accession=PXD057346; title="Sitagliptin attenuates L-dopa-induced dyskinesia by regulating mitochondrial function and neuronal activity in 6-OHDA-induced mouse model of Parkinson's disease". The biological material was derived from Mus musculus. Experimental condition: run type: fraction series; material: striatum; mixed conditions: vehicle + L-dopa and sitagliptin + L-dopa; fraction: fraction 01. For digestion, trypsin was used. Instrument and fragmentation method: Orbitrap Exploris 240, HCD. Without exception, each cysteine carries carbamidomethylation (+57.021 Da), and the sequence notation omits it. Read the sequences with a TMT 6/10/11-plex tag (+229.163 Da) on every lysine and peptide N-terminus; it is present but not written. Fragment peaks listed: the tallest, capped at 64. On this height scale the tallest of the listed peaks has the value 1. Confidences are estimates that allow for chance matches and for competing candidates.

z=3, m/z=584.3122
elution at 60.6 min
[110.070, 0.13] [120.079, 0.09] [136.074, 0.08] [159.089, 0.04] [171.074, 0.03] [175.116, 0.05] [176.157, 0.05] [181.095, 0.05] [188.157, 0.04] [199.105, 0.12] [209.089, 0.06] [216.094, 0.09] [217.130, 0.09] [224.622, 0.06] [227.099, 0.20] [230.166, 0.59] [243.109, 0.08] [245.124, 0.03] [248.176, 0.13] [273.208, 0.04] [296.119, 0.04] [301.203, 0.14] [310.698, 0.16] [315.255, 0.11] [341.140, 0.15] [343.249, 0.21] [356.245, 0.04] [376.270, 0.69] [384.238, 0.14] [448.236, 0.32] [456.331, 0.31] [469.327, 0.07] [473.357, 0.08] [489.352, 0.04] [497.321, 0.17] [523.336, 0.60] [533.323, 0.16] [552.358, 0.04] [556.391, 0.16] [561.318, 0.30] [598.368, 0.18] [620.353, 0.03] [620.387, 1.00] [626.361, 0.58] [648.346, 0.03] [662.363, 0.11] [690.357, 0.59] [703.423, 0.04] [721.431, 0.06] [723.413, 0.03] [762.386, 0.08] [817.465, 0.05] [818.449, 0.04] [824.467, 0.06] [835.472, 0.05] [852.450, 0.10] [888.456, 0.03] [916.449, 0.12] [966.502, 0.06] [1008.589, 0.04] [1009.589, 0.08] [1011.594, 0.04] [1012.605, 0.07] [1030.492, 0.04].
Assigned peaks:
mz,ion
120.079,immonium F
181.095,int. TP-H2O
199.105,int. TP
209.089,int. EP-H2O
216.094,int. NT
217.130,int. PF-CO
227.099,int. EP
230.166,cleaved tag
245.124,int. PF
273.208,a1
301.203,b1
310.698,y3^2+
341.140,int. PEN
376.270,y1
384.238,b2-CH4SO
448.236,b2
497.321,b3-CH4SO
523.336,y2
533.323,a3
561.318,b3
620.387,y3
626.361,b4-CH4SO
662.363,a4
690.357,b4
703.423,y4-H2O
721.431,y4
723.413,b5-CH4SO
817.465,y5-H2O
818.449,y5-NH3
835.472,y5
852.450,b6-CH4SO
888.456,a6
916.449,b6
1030.492,b7
Candidates:
1) AM[+15.9949]LEPENTPFK | 99%
Modifications: oxidation on M2
Theoretical neutral mass: 1749.9377 Da
Error: -13.1 ppm
Bond coverage: 9 of 10
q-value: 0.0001
From protein: DmX-like protein 2 (Dmxl2, Q8BPN8)
Organism: Mus musculus
Neutral mass: 1749.915 Da
Order not shown by the fragments: P5-E6